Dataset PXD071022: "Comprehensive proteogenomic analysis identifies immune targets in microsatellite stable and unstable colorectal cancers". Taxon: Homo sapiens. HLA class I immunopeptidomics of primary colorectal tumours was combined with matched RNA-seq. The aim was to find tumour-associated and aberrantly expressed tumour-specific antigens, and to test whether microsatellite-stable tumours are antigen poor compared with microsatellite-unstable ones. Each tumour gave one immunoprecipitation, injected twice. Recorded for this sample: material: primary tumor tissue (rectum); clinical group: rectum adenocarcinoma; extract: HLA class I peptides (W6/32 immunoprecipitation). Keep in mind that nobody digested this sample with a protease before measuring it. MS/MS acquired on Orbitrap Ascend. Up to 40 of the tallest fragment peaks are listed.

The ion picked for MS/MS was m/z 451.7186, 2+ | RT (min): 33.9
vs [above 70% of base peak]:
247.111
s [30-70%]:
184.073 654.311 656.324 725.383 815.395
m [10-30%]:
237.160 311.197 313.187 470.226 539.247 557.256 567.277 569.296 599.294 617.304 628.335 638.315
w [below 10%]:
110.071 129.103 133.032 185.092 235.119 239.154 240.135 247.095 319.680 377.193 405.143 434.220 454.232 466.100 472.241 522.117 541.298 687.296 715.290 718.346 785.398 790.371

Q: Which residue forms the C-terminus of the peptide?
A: It is methionine (M).

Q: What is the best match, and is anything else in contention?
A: SPEKDVPM
Assignment confidence: 0.98

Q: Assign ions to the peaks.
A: y2 (247.11), y6 (718.35), y7 (815.40), b2 (185.09), b5 (557.26), b6 (656.32), b7^2 (377.19), b5-H2O (539.25), b6-H2O (638.32), a6 (628.34), int. PEKD (470.23), int. EKDV (472.24), int. PEKDV (569.30)

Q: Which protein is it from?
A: AP-3 complex subunit delta-1 (AP3D1, O14617), residues 829 to 836.

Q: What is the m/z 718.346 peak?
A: The peak at m/z 718.346 comes from y6, that is, the last 6 residues (EKDVPM), charge 1+.

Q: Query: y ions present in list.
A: y2, y6 and y7.